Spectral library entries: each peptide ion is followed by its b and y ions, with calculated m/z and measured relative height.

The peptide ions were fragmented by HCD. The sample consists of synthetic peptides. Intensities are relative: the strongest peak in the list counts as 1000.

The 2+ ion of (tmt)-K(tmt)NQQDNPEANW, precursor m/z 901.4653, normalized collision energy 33
205.097/60 [y1] 319.140/100 [y2] 390.177/30 [y3] 536.811/990 [b5 2+] 587.428/90 [b1]
593.833/860 [b6 2+] 616.273/150 [y5] 642.359/170 [b7 2+] 701.471/50 [b2] 706.880/1000 [b8 2+]
730.315/30 [y6] 742.399/550 [b9 2+] 799.420/470 [b10 2+] 829.530/50 [b3] 957.588/50 [b4]
1072.615/220 [b5] 1186.658/280 [b6] 1412.753/40 [b8] 1483.791/30 [b9]

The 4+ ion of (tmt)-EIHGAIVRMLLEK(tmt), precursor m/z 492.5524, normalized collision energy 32
305.182/200 [b3 2+] 333.692/140 [b4 2+] 359.213/140 [b1] 369.211/80 [b5 2+] 376.276/70 [y1]
412.908/10 [b9 3+] 425.753/20 [b6 2+] 450.602/20 [b10 3+] 472.297/360 [b2] 475.287/10 [b7 2+]
499.304/120 [y11 3+] 505.318/110 [y2] 509.818/10 [y6 2+] 536.999/30 [y12 3+] 559.352/110 [y7 2+]
609.356/20 [b3] 615.894/210 [y8 2+] 618.402/60 [y3] 618.858/20 [b9 2+] 651.412/230 [y9 2+]
675.400/50 [b10 2+] 679.923/1000 [y10 2+] 731.486/20 [y4] 731.942/20 [b11 2+] 748.453/20 [y11 2+]
796.463/20 [b12 2+] 862.527/20 [y5]

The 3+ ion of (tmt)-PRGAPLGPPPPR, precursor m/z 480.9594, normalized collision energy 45
175.119/1000 [y1] 233.642/90 [y4 2+] 242.166/130 [b2 2+] 270.676/100 [b3 2+] 272.172/280 [y2]
282.169/30 [y5 2+] 306.195/210 [b4 2+] 354.721/340 [b5 2+] 369.224/330 [y3] 411.263/170 [b6 2+]
439.774/990 [b7 2+] 466.277/610 [y4] 483.324/40 [b2] 488.301/60 [b8 2+] 563.330/150 [y5]
611.383/160 [b4] 620.352/240 [y6] 708.435/30 [b5] 733.436/50 [y7] 821.519/30 [b6]
830.488/60 [y8] 878.541/180 [b7] 958.547/30 [y10]

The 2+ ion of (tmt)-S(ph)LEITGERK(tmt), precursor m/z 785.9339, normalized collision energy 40
376.276/1000 [y1] 397.169/100 [b1] 466.790/150 [y6 2+] 531.311/60 [y7 2+] 532.377/290 [y2]
587.853/100 [y8 2+] 718.441/120 [y4] 819.489/180 [y5] 932.573/270 [y6] 1061.615/150 [y7]
1174.699/80 [y8]

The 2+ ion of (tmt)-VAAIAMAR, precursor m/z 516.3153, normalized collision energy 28
175.119/900 [y1] 246.156/70 [y2] 329.239/600 [b1] 400.276/260 [b2] 448.234/90 [y4]
471.313/250 [b3] 561.318/120 [y5] 584.397/370 [b4] 632.355/220 [y6] 655.434/1000 [b5]
703.392/970 [y7] 786.474/590 [b6] 857.512/440 [b7]

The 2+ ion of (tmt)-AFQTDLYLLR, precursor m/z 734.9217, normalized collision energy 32
175.119/530 [y1] 288.203/50 [y2] 301.207/350 [b1] 401.287/50 [y3] 448.276/160 [b2]
564.350/50 [y4] 576.334/150 [b3] 677.434/950 [y5] 792.409/1000 [b5] 893.509/120 [y7]
905.493/430 [b6] 1021.568/140 [y8] 1068.556/410 [b7] 1168.636/300 [y9] 1181.640/260 [b8]
1294.724/140 [b9]

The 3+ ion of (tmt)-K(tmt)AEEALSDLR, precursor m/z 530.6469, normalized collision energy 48
175.119/490 [y1] 288.203/1000 [y2] 294.218/50 [b1 2+] 329.736/30 [b2 2+] 394.258/170 [b3 2+]
458.779/290 [b4 2+] 490.262/10 [y4] 494.297/140 [b5 2+] 550.839/20 [b6 2+] 587.428/10 [b1]
651.869/20 [b8 2+] 674.383/20 [y6] 803.426/20 [y7] 916.550/20 [b4] 1003.505/10 [y9]

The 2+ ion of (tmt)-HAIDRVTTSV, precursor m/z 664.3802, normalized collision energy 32
118.086/40 [y1] 205.118/220 [y2] 306.166/70 [y3] 367.229/870 [b1] 407.214/70 [y4]
411.743/250 [b5 2+] 438.266/290 [b2] 461.277/90 [b6 2+] 511.801/200 [b7 2+] 551.350/210 [b3]
562.325/430 [b8 2+] 605.841/620 [b9 2+] 662.383/1000 [y6] 666.377/800 [b4] 777.410/160 [y7]
890.494/250 [y8] 961.531/910 [y9]

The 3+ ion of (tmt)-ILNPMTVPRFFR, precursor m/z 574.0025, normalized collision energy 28
175.119/480 [y1] 343.254/240 [b1] 361.708/150 [y5 2+] 411.243/80 [y6 2+] 456.338/70 [b2]
469.256/50 [y3] 570.381/1000 [b3] 575.813/160 [y9 2+] 626.376/60 [b9 2+] 632.835/90 [y10 2+]
689.377/300 [y11 2+] 699.910/50 [b10 2+] 722.410/90 [y5] 773.444/540 [b11 2+] 798.474/90 [b5]
899.522/70 [b6] 922.526/50 [y7]

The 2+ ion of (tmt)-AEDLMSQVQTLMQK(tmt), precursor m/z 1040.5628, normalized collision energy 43
301.207/200 [b1] 376.276/260 [y1] 430.250/180 [b2] 504.334/160 [y2] 545.277/1000 [b3]
635.375/90 [y3] 658.361/390 [b4] 748.459/70 [y4] 789.401/230 [b5] 849.507/60 [y5]
876.433/180 [b6] 1004.492/190 [b7] 1103.560/80 [b8]